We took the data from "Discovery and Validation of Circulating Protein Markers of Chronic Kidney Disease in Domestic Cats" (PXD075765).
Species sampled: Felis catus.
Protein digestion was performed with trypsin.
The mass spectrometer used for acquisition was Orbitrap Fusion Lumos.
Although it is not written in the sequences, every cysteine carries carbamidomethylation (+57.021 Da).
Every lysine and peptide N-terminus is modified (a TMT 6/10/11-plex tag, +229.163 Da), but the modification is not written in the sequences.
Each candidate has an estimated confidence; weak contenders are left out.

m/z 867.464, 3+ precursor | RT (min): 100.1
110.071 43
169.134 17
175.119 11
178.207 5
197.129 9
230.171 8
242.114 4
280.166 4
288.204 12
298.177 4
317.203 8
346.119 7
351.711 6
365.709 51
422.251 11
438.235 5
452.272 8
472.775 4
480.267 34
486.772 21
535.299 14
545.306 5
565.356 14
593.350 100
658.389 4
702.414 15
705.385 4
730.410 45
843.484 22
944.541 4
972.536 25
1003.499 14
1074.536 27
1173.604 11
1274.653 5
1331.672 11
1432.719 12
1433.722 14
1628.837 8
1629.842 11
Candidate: SYLHLEPVTGTVACGQIQEIR
P(correct): 0.99
Also possible: -
PTMs: only the fixed ones
Molecular formula: C111[13C]4H187N30[15N]O35S
Share of listed intensity explained: 93%
Backbone bonds with an ion: 17 of 20
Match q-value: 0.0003
Species: Felis catus
Measured neutral mass: 2599.370 Da
Fragment assignments:
ion	m/z
imm. H	110.071
int(PV-CO)	169.134
y1	175.119
int(PV)	197.129
whole tag	230.171
int(PVT-H2O)	280.166
y2	288.204
int(PVT)	298.177
b1	317.203
int(CGQ)	346.119
b4 2+	365.709
b5 2+	422.251
a2	452.272
b2	480.267
b6 2+	486.772
b7 2+	535.299
y4	545.306
a3	565.356
b3	593.350
y5	658.389
a4	702.414
b11-H2O 2+	705.385
b4	730.410
a6	944.541
b6	972.536
y8	1003.499
y9	1074.536
y10	1173.604
y11	1274.653
y12	1331.672
y13	1432.719
y13 13C	1433.722
y15	1628.837
y15 13C	1629.842